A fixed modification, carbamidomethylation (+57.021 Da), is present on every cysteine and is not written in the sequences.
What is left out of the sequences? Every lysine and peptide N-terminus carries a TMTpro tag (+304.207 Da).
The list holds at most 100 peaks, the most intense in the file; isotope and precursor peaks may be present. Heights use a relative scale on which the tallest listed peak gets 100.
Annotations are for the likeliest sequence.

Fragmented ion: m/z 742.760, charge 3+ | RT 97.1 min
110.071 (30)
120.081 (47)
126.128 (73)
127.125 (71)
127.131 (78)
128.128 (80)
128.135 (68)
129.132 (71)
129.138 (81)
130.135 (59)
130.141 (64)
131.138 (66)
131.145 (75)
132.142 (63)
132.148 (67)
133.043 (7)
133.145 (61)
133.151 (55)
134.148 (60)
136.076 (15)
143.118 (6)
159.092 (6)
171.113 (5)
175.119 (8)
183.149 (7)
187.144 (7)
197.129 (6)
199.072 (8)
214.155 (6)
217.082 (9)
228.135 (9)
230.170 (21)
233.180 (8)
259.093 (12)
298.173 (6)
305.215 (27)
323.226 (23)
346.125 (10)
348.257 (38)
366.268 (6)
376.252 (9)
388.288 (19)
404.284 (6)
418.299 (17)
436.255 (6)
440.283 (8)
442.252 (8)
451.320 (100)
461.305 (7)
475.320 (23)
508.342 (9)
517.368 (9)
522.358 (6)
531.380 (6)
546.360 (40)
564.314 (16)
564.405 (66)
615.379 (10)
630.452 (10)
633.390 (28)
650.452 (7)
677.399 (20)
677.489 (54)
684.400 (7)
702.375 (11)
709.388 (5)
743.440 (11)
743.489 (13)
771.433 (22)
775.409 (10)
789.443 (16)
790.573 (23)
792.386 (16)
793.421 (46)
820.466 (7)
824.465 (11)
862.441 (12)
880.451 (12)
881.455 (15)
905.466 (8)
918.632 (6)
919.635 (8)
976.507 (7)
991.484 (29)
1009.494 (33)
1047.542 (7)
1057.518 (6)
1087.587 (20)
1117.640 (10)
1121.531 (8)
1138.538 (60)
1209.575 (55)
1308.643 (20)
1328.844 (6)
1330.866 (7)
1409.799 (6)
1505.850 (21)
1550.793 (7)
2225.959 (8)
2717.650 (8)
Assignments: 126.128 [reporter ion]; 127.125 [reporter ion]; 127.131 [reporter ion]; 128.128 [reporter ion]; 128.135 [reporter ion]; 129.132 [reporter ion]; 129.138 [reporter ion]; 130.135 [reporter ion]; 130.141 [reporter ion]; 131.138 [reporter ion]; 131.145 [reporter ion]; 132.142 [reporter ion]; 132.148 [reporter ion]; 133.043 [Imm-C(cam)]; 133.145 [reporter ion]; 133.151 [reporter ion]; 134.148 [reporter ion]; 143.118 [internal VA-28]; 171.113 [internal VA]; 199.072 [internal SE-18]; 217.082 [internal SE]; 228.135 [internal VQ]; 259.093 [internal EE]; 305.215 [intact tag]; 346.125 [internal SEE]; 348.257 [a1]; 376.252 [b1]; 451.320 [y1]; 475.320 [b2]; 546.360 [b3]; 564.405 [y2]; 615.379 [b4-18]; 633.390 [b4]; 677.489 [y3]; 775.409 [b5-18]; 790.573 [y4]; 793.421 [b5]; 862.441 [b6-18]; 880.451 [b6]; 918.632 [y5]; 991.484 [b7-18]; 1009.494 [b7]; 1138.538 [b8]; 1209.575 [b9]; 1308.643 [b10]
Possible peptides:
1) AVASCSEEAVQILLK - very strong, 99%
Elemental formula: C85[13C]14H170N20[15N]4O30S | Monoisotopic mass: 2225.2587 Da | Share of listed intensity explained: 75% | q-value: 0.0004 | Order not shown by the fragments: none

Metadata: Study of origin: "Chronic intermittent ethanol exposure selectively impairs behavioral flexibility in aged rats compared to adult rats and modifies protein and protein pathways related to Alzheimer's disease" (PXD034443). The sample was sourced from Rattus norvegicus. Sample details: material: hippocampus; time: young adult (8 weeks old at start); tmt mix: ethanol gavage and water gavage rats; fraction: 4. Enzyme: trypsin. Spectrometer: Q Exactive HF.